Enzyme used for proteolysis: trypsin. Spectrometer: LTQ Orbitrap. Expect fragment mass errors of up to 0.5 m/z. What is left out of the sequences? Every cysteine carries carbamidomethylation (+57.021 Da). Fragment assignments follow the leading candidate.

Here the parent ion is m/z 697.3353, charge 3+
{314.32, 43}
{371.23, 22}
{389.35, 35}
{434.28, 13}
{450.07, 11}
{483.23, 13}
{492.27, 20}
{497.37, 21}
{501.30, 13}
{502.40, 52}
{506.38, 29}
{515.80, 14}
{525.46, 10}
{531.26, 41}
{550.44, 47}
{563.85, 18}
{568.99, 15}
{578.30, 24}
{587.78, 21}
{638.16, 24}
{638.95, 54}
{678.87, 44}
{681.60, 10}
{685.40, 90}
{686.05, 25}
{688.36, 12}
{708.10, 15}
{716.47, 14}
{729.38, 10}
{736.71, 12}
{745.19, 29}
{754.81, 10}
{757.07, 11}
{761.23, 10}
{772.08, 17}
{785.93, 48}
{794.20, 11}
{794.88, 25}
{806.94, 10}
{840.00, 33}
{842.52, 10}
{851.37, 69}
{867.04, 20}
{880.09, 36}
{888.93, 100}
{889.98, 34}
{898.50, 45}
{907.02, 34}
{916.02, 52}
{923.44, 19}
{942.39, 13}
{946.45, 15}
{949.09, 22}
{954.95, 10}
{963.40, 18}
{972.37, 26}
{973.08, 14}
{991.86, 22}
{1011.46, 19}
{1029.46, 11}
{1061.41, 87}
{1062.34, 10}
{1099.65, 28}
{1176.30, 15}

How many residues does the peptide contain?
It contains 19 residues.

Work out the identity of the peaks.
{"888.93": "y16(2+)", "1061.41": "y9", "851.37": "b16(2+)", "638.95": "b13-H3PO4(2+)", "502.40": "y4", "916.02": "b17(2+)", "785.93": "b15-H2O(2+)", "678.87": "b13-H2O(2+)", "314.32": "b3", "531.26": "y9(2+)", "389.35": "y3", "907.02": "b17-H2O(2+)", "840.00": "y16-H3PO4(2+) or y15(2+)", "506.38": "b10-H2O(2+)", "972.37": "b18(2+)", "794.88": "b15(2+)", "578.30": "b5", "371.23": "y3-H2O", "587.78": "y10(2+)", "867.04": "b17-H3PO4(2+)", "923.44": "b18-H3PO4(2+)", "563.85": "b11-H2O(2+)", "946.45": "y8", "716.47": "y6", "1029.46": "b10", "757.07": "y14(2+)", "1062.34": "y9 iso1", "842.52": "b16-H2O(2+)"}

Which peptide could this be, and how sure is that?
VLTPS(ph)PPGSIDDDDVLELK [0.85]; VLT(ph)PSPPGSIDDDDVLELK [0.10]
These differ only in where the modification sits.

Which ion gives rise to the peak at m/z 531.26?
Identity of m/z 531.26: y9(2+) - the last 9 residues (DDDDVLELK), charge 2+.

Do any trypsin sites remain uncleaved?
No site was missed.

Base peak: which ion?
For m/z 888.93, the assignment is y16(2+): the last 16 residues (PSPPGSIDDDDVLELK), charge 2+.